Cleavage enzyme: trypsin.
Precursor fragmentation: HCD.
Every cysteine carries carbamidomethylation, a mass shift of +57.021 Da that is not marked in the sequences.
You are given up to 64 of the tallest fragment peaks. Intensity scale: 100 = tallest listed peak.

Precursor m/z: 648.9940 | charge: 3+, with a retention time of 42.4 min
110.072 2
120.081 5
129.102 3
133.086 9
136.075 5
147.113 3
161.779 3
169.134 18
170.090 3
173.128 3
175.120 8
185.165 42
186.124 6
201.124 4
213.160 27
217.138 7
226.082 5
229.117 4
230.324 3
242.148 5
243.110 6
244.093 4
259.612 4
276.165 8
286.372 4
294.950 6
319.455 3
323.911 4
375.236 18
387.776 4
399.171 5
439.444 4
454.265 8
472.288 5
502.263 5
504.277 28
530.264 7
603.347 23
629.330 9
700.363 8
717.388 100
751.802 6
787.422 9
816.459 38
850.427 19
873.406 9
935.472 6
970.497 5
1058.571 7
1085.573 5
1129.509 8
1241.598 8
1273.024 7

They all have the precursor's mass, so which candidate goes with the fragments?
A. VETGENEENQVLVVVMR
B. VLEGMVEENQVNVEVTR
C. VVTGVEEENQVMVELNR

Selected: B, VLEGMVEENQVNVEVTR.

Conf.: firm
Identified fragments: y1 = 175.120, y2 = 276.165, y3 = 375.236, y4 = 504.277, y5 = 603.347, y6 = 717.388, y7 = 816.459, y9 = 1058.571, b2 = 213.160, b5 = 530.264, b6 = 629.330, b10 = 1129.509, y6-NH3 = 700.363, a2 = 185.165, internal-VT-CO = 173.128, internal-VT = 201.124, internal-EN-H2O = 226.082, internal-VE = 229.117, internal-NQ = 243.110, internal-EN = 244.093